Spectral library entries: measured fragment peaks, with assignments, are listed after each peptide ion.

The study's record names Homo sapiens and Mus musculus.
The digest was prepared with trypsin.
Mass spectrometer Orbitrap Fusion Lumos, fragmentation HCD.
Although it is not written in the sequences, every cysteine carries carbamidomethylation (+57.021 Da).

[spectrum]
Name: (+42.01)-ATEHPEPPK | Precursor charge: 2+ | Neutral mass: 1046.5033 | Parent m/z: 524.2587
147.113: 11 <y1+>
178.053: 11
178.274: 5
178.284: 3
185.165: 8
197.092: 6 <b2-H2O+>
210.025: 4
213.087: 3 <internal TE-H2O>
213.124: 2
213.159: 3
215.103: 7 <b2+>
221.103: 3
226.155: 7 <y2-H2O+>
231.098: 3 <internal TE>
235.119: 3 <internal HP>
244.166: 28 <y2+>
262.140: 3
267.109: 3 <internal EH>
323.208: 6 <y3-H2O+>
324.156: 5 <internal PEP>
326.135: 7 <b3-H2O+>
341.218: 100 <y3+>
345.148: 3 <b6-H2O++>
346.152: 6 <internal EHP-H2O>
352.690: 11 <y6++>
364.162: 4 <internal EHP>
368.156: 5 <internal TEH>
393.675: 3 <b7-H2O++>
410.209: 3
410.711: 3
451.241: 8
452.250: 4 <y4-H2O+>
453.209: 9 <a4+>
463.194: 6 <b4-H2O+>
467.735: 12 <y8++>
470.261: 4 <y4+>
474.757: 3
481.204: 38 <b4+>
481.245: 4
485.574: 3
506.263: 5
506.756: 10
515.254: 7 <precursor-H2O++>
515.756: 10
564.803: 4
567.313: 36 <y5+>
594.252: 5
603.311: 3
664.314: 2
679.305: 6 <a6+>
686.362: 6 <y6-H2O+>
689.289: 4 <b6-H2O+>
704.372: 11 <y6+>
707.299: 62 <b6+>
716.393: 3
787.430: 2
804.351: 11 <b7+>
833.415: 6 <y7+>
834.418: 7
835.421: 10
864.430: 5
919.414: 4
934.459: 5 <y8+>
948.505: 3
Estimated confidence: 99%

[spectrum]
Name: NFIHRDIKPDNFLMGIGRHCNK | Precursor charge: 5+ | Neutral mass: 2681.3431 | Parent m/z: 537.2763
147.113: 16 <y1+>
178.277: 16
233.092: 10
234.124: 61 <a2+>
262.119: 22 <b2+>
471.241: 93 <y8++>
479.243: 11
484.919: 10
490.594: 30
522.278: 11 <internal IHRD>
527.756: 14
528.250: 20 <y9-NH3++>
530.667: 13
531.265: 17
553.601: 22 <y14+++>
577.796: 13
578.045: 29
578.295: 16
584.039: 19
584.290: 34
584.540: 20
593.303: 55 <y10++>
598.692: 14
598.891: 12
602.060: 12
602.304: 12
606.066: 27
606.316: 82
606.567: 65
608.812: 19
609.062: 21
615.306: 16
618.828: 15 <b10++>
624.319: 16
633.995: 12 <y16+++>
634.674: 11
641.325: 11
641.576: 10
642.832: 15
643.083: 42
643.333: 28
645.329: 32
645.579: 100
645.830: 89
666.839: 12 <y11++>
667.338: 32 <b11-NH3++>
675.850: 16 <b11++>
697.352: 17
723.856: 17 <y12++>
724.359: 19 <y12++ isotope>
732.359: 13
740.874: 13 <b12-NH3++>
741.373: 18 <b12-NH3++ isotope>
748.363: 13
749.383: 42 <b12++>
771.368: 18 <y6+>
805.925: 13 <b13++>
811.413: 12
820.384: 13
829.897: 38 <y14++>
830.399: 44 <y14++ isotope>
896.472: 10 <b7+>
928.473: 12
941.472: 16 <y8+>
Estimated confidence: 99%

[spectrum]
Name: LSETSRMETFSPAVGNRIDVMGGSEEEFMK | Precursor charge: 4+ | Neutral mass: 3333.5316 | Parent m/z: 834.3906
147.113: 9 <y1+>
169.097: 7 <internal PA>
169.134: 7
173.128: 9 <a2+>
178.282: 13
201.123: 9 <b2+>
278.154: 8 <y2+>
287.081: 9
425.222: 7 <y3+>
553.273: 14
577.782: 7
650.828: 16
660.320: 55
683.309: 8 <y5+>
689.327: 29 <y19+++>
707.371: 9
763.402: 10
763.651: 9
827.939: 8
828.450: 15
829.435: 14
846.399: 33
899.908: 41 <y16++>
910.960: 9
911.463: 11
915.489: 9
922.504: 8
934.430: 11 <b8+>
949.442: 39 <y17++>
956.402: 8 <y8+>
959.482: 20
969.516: 9
969.851: 20
984.959: 27 <y18++>
1002.464: 8 <y27+++>
1002.798: 17 <y27+++ isotope>
1013.423: 29 <y9+>
1017.462: 10 <b9-H2O+>
1024.529: 21
1025.031: 32
1033.486: 100 <y19++>
1035.476: 22 <b9+>
1044.529: 15
1045.485: 13 <y28+++>
1045.811: 29 <y28+++ isotope>
1046.229: 7
1046.517: 18 <b19++>
1069.463: 7
1070.513: 9
1074.487: 24 <y29+++>
1077.001: 25 <y20++>
1087.539: 15 <b20-NH3++>
1096.040: 8 <b20++>
1098.565: 8
1144.462: 11 <y10+>
1154.557: 8 <a10+>
1156.496: 7
1172.587: 12
1182.545: 21 <b10+>
1200.624: 8
1243.529: 8 <y11+>
1251.565: 12 <b11-H2O+>
1269.575: 47 <b11+>
1300.643: 8
Estimated confidence: 99%

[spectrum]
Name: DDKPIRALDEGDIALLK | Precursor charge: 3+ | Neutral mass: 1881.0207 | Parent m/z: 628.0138
147.113: 10 <y1+>
178.280: 3
185.056: 2
199.181: 2
209.092: 2
226.119: 7
231.061: 2 <b2+>
244.129: 3 <internal DK>
260.197: 9 <y2+>
323.135: 5
341.146: 3 <b3-H2O+>
359.156: 1 <b3+>
373.281: 3 <y3+>
441.264: 2
444.319: 2 <y4+>
455.262: 3 <b8++>
484.246: 2
512.775: 5 <b9++>
523.481: 2
540.789: 2
545.655: 4
551.330: 13 <y15+++>
557.402: 5 <y5+>
576.306: 3
589.672: 13 <y16+++>
596.570: 2
596.818: 2
602.351: 4
605.806: 2 <b11++>
610.318: 2
618.805: 2
622.010: 5 <precursor-H2O+++>
622.341: 10 <precursor-NH3+++>
632.848: 2
640.353: 3
653.848: 2
657.374: 2 <y12++>
663.320: 14 <b12++>
666.393: 5 <internal PIRALD>
696.895: 2
698.839: 3
706.368: 1
713.917: 3 <y13++>
719.862: 8 <b13++>
729.451: 4 <y7+>
741.382: 2
746.376: 2 <b14-H2O++>
753.436: 2 <y14-H2O++>
753.935: 2 <y14-NH3++>
755.380: 15 <b14++>
762.443: 100 <y14++>
795.433: 2
811.921: 5 <b15++>
826.490: 5 <y15++>
858.492: 7 <y8+>
909.514: 2 <b8+>
967.483: 6
973.518: 5 <y9+>
1080.565: 2
1151.603: 5
1264.685: 6
1325.628: 3 <b12+>
1377.769: 3
1509.748: 2 <b14+>
Estimated confidence: 99%

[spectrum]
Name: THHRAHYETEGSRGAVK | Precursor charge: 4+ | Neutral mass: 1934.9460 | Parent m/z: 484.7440
147.113: 20 <y1+>
166.061: 5
167.093: 12
195.088: 17
211.119: 7 <a2+>
222.087: 11
239.114: 52 <b2+>
337.701: 10 <y7++>
356.691: 10
370.689: 13 <b6++>
397.688: 10
422.801: 6
423.002: 6
438.223: 4
452.220: 5 <b7++>
452.746: 6 <y9++>
459.482: 24 <y16++++>
459.733: 37 <y16++++ isotope>
465.229: 6
471.733: 7
471.983: 5
473.738: 5
473.988: 7
474.238: 6
480.241: 8 <precursor-H2O++++>
480.490: 19 <precursor-NH3++++>
480.740: 13 <precursor-NH3++++ isotope>
502.263: 8 <internal HHRA>
516.742: 8 <b8++>
520.934: 6 <y14+++>
521.267: 7 <y14+++ isotope>
528.249: 6
554.935: 11
558.261: 7 <b9-H2O++>
560.616: 7
560.948: 15
563.939: 6
564.265: 24 <b15+++>
564.599: 33 <b15+++ isotope>
566.620: 79 <y15+++>
566.954: 100 <y15+++ isotope>
587.956: 9
588.289: 12
597.287: 22 <b16+++>
597.621: 40 <b16+++ isotope>
598.798: 10 <y11++>
603.293: 9
603.626: 12
612.640: 6
632.288: 5
674.394: 9 <y7+>
726.840: 8
727.341: 9
740.369: 6 <b6+>
762.375: 12
776.374: 15
785.381: 6
785.882: 6
803.435: 6 <y8+>
831.893: 5
845.891: 16 <b15++>
846.393: 18 <b15++ isotope>
904.482: 12 <y9+>
1033.523: 5 <y10+>
Estimated confidence: 99%

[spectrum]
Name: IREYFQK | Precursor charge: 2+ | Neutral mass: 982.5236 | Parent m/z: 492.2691
147.113: 32 <y1+>
155.118: 2
178.053: 4
178.275: 3
203.121: 2
213.123: 3
222.124: 1
239.150: 3
240.134: 14
253.166: 9 <b2-NH3+>
257.161: 8 <y2-H2O+>
258.145: 20 <y2-NH3+>
267.656: 7
270.193: 5 <b2+>
275.172: 6 <y2+>
276.135: 3 <internal FQ>
294.029: 2
341.190: 23
355.187: 3 <b5++>
363.701: 5
368.120: 2
371.240: 2 <a3+>
382.209: 3 <b3-NH3+>
387.204: 2
399.235: 8 <b3+>
405.217: 3 <y3-NH3+>
419.214: 2 <b6++>
421.957: 1
422.241: 4 <y3+>
449.262: 18
458.214: 2
473.961: 2
474.751: 3
475.242: 4
483.265: 3 <precursor-H2O++>
483.756: 52 <precursor-NH3++>
509.240: 2
515.967: 2
516.287: 18
516.319: 2
517.278: 2
527.319: 2
534.304: 9 <a4+>
545.272: 3 <b4-NH3+>
562.298: 43 <b4+>
585.303: 2 <y4+>
586.272: 3
602.753: 2
623.307: 3
681.372: 38 <a5+>
692.340: 2 <b5-NH3+>
709.367: 100 <b5+>
714.346: 6 <y5+>
726.393: 19
727.388: 3
809.430: 24 <a6+>
810.416: 12
820.399: 2 <b6-NH3+>
837.425: 71 <b6+>
838.412: 30
853.419: 4 <y6-NH3+>
854.450: 6
855.436: 16
870.447: 2 <y6+>
Estimated confidence: 99%